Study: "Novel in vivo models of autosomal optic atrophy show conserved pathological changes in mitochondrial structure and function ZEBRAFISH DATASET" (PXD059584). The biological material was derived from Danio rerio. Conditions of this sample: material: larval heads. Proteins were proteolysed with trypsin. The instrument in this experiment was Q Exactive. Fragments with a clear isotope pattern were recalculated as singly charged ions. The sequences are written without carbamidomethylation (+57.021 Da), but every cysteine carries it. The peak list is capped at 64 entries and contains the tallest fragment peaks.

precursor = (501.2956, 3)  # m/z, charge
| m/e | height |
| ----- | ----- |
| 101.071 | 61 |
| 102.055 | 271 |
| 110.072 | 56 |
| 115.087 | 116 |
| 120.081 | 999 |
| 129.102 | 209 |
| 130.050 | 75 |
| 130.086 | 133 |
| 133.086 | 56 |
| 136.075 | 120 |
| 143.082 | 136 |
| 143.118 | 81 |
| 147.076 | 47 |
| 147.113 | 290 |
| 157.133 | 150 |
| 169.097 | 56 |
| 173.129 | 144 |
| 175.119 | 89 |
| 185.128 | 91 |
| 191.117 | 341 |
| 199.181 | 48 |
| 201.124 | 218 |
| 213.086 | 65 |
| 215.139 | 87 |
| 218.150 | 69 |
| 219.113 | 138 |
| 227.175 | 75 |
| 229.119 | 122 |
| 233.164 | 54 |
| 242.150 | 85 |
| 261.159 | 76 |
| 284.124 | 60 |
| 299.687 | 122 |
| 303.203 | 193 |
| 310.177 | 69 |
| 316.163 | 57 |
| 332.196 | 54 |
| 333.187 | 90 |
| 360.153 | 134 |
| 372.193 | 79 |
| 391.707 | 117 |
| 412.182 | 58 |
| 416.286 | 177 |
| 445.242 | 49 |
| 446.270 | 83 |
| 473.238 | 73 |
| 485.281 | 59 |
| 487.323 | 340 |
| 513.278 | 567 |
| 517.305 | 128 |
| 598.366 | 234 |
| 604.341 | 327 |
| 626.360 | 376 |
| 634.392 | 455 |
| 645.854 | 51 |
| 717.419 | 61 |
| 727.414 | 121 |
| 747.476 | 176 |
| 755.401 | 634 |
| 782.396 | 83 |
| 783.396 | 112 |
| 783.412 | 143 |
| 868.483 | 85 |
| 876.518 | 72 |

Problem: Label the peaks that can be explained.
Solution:
147.113	y1
303.203	y3
416.286	y4
487.323	y5
634.392	y6
747.476	y7
876.518	y8
513.278	b5
626.360	b6
755.401	b7
868.483	b8
129.102	y1-H2O
130.086	y1-NH3
485.281	a5
598.366	a6
727.414	a7
157.133	int(AI-CO)
185.128	int(AI)
191.117	int(FA-CO)
219.113	int(FA)
233.164	int(LF-CO)
242.150	int(AGI)
261.159	int(LF)
332.196	int(LFA)
102.055	Imm-E
120.081	Imm-F

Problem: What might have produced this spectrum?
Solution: LRDAGIELFAIGVK
Reliability: 99%